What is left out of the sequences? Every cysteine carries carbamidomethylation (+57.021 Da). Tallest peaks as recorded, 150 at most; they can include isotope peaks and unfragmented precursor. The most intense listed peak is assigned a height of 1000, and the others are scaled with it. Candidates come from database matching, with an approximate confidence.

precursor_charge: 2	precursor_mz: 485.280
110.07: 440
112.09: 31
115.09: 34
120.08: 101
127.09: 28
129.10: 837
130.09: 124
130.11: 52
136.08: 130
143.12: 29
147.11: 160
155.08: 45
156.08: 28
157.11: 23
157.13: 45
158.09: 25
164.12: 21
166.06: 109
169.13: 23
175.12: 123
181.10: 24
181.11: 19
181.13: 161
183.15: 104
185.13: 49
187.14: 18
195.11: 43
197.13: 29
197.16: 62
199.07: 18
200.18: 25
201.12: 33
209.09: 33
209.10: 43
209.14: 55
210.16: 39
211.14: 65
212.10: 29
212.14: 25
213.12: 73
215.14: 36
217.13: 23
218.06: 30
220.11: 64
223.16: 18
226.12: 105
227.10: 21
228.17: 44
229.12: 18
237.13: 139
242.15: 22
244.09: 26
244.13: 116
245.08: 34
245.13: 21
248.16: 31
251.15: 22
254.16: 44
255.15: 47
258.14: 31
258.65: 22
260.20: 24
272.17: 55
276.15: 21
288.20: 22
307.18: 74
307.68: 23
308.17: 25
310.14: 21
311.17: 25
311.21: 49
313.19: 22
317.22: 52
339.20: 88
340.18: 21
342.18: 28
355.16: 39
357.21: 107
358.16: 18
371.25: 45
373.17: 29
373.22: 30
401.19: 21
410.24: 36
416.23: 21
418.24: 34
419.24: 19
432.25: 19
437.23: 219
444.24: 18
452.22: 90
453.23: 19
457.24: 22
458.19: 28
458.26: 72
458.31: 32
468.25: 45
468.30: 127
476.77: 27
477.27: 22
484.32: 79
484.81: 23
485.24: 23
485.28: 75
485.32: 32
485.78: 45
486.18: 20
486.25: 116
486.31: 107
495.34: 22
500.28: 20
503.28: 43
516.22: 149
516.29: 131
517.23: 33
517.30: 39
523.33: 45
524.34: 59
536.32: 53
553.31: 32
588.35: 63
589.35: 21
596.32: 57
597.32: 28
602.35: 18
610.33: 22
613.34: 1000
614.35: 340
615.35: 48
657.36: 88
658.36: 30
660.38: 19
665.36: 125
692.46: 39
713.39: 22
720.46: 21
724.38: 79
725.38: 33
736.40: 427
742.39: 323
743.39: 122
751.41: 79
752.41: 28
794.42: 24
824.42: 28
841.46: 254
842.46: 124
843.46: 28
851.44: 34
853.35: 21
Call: KVEPPFPR (0.99)
Mods: none | Intensity explained: 35% | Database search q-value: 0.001 | Order not shown by the fragments: P5-F6
Assigned peaks: 613.34 y5; 614.35 y5 isotope; 742.39 y6; 841.46 y7; 516.29 y4; 842.46 y7 isotope; 175.12 y1; 743.39 y6 isotope; 357.21 b3; 120.08 imm. F; 339.20 b3-H2O; 724.38 y6-H2O; 485.28 parent++; 307.18 y5++; 211.14 b2-NH3; 596.32 y5-NH3; 272.17 y2; 615.35 y5 2nd isotope; 255.15 y2-NH3; 485.78 parent++ isotope; 228.17 b2; 254.16 y2-H2O; 210.16 b2-H2O; 517.30 y4 isotope; 725.38 y6-H2O isotope; 112.09 imm. R-NH3; 342.18 PPF internal; 843.46 y7 2nd isotope; 597.32 y5-NH3 isotope; 476.77 parent-NH3++; 200.18 a2; 158.09 y1-NH3; 157.11 y1-H2O; 307.68 y5++ isotope; 477.27 parent-NH3++ isotope; 258.65 y4++; 340.18 b3-NH3

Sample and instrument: Proteolysis: trypsin. The instrument was Orbitrap Exploris 480, and the fragmentation method was HCD.